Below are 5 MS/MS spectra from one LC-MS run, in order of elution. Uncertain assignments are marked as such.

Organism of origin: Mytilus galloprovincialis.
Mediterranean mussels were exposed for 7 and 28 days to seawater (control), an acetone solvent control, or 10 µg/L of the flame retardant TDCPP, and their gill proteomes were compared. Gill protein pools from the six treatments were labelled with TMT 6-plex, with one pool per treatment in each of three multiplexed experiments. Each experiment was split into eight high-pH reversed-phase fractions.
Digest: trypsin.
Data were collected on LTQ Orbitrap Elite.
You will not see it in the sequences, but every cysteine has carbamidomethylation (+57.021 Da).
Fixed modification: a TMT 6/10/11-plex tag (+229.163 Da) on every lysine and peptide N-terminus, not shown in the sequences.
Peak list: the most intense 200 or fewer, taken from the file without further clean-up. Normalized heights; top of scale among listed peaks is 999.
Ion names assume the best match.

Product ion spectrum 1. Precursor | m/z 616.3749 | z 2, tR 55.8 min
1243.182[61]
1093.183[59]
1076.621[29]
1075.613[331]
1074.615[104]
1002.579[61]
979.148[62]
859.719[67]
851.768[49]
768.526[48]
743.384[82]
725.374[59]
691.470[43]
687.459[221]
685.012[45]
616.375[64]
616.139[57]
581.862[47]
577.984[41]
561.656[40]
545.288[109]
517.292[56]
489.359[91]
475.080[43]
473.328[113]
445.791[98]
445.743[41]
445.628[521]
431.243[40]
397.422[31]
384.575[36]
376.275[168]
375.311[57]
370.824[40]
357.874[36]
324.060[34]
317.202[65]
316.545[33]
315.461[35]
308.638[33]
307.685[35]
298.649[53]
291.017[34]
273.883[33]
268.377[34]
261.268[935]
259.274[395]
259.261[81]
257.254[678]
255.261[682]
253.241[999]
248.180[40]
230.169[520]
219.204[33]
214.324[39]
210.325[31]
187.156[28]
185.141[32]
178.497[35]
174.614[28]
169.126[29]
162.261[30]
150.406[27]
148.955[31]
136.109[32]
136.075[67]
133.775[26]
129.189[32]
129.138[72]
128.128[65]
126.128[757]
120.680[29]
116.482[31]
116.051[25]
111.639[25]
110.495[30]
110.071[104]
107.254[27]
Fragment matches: 376.28: y1 +K, 489.36: y2 +I, 687.46: y4 +PT, 317.20: b1 +S, 431.24: b2 +N, 545.29: b3 +N, 743.38: b5 +PT, 725.37: b5-H2O, 517.29: a3, 616.38: precursor++, 230.17: tag ion, 126.13: reporter, 128.13: reporter, 129.14: reporter
Assignment: SNNPTIK
Estimated confidence: 55%
Neutral mass: 1230.735 Da

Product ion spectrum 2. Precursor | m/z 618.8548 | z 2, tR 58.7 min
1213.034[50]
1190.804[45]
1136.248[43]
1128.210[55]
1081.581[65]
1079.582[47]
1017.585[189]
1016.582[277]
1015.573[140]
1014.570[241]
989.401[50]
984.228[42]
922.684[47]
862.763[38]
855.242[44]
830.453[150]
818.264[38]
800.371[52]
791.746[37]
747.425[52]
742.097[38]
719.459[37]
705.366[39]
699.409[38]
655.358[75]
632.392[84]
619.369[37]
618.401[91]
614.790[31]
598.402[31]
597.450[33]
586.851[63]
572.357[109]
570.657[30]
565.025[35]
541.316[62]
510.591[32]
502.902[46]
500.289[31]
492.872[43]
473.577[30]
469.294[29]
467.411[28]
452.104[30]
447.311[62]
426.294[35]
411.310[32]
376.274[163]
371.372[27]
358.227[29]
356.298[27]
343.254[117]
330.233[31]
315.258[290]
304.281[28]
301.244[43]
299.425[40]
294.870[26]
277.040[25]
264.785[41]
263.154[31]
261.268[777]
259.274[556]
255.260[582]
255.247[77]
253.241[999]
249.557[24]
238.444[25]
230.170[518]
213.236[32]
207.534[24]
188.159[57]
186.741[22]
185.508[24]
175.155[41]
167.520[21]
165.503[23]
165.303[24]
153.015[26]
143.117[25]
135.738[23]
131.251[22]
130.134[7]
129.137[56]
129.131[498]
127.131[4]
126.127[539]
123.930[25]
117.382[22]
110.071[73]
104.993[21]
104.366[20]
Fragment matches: 376.27: y1 +K, 447.31: y2 +A, 632.39: y4 +NA, 747.43: y5 +D, 343.25: b1 +I, 830.45: y6-CH4SO, 426.29: b2-CH4SO, 541.32: b3-CH4SO, 655.36: b4-CH4SO, 315.26: a1, 586.85: precursor-CH4SO++, 230.17: tag ion, 126.13: reporter, 127.13: reporter, 129.13: reporter, 129.14: reporter, 130.13: reporter
Assignment: IM(+15.99)DNAAK
Estimated confidence: 65%
Neutral mass: 1235.695 Da

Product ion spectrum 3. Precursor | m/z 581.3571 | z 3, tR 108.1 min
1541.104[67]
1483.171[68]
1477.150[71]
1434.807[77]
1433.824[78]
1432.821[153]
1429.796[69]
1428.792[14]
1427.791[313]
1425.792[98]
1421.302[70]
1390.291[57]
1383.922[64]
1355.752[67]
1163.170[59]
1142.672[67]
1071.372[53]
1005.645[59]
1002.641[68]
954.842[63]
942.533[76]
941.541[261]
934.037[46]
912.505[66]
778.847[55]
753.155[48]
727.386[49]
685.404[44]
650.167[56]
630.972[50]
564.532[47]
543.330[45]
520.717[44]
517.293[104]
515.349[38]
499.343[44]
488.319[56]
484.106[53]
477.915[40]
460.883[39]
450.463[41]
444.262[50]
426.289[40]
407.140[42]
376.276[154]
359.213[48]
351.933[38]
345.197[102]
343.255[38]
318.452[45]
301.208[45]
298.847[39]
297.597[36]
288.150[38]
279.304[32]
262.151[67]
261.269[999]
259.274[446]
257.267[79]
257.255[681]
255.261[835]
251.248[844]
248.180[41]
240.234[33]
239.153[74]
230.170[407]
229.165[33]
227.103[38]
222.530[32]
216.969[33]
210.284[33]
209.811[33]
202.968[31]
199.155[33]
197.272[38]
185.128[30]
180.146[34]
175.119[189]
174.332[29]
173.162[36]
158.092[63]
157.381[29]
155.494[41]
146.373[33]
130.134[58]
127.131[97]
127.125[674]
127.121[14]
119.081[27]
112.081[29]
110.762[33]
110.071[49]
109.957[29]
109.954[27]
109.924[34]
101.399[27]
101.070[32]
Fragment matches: 175.12: y1 +R, 262.15: y2 +S, 488.32: y4 +LI, 301.21: y5++ +I, 941.54: y8 +PEN, 345.20: b1 +D, 444.26: b2 +V, 158.09: y1-NH3, 230.17: tag ion, 127.12: reporter, 127.13: reporter, 127.13: reporter, 130.13: reporter
Assignment: DVKPENILISR
Estimated confidence: 75%
Neutral mass: 1741.049 Da

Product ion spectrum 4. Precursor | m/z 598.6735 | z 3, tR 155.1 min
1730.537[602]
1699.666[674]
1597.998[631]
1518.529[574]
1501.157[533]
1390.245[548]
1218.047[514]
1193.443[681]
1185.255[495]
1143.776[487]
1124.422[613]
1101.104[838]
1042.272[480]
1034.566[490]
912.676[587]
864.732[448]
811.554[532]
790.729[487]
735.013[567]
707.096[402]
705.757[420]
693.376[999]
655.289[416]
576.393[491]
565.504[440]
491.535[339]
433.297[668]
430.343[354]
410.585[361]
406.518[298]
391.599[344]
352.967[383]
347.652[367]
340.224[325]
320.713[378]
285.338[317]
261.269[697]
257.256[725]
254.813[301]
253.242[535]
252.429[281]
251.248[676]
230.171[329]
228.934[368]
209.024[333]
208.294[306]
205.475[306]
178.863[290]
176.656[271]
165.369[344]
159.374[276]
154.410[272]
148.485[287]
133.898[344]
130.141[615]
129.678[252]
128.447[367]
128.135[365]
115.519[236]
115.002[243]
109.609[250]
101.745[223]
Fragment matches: 433.30: y2 +GK, 693.38: b4, 1034.57: b7 +LLD, 230.17: tag ion, 128.14: reporter, 130.14: reporter
Assignment: TFQSLLDPETGK
Estimated confidence: 30%
Neutral mass: 1792.999 Da

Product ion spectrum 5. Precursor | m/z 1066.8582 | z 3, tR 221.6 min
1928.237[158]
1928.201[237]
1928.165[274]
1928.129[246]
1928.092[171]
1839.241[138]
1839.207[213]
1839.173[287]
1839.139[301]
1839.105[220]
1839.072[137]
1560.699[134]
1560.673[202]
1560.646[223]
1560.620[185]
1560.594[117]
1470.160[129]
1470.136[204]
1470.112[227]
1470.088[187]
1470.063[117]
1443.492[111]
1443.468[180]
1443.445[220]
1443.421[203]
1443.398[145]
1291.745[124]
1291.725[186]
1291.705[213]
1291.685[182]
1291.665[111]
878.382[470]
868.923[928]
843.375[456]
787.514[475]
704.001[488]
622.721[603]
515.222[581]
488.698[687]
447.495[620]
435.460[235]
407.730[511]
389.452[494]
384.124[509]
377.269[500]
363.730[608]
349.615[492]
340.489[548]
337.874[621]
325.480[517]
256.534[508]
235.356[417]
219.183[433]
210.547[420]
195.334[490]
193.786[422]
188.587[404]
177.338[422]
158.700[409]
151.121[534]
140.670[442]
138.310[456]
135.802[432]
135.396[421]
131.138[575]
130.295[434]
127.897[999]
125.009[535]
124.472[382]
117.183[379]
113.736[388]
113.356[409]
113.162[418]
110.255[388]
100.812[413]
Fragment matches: none
Assignment: no peptide assigned
Neutral mass: 3197.553 Da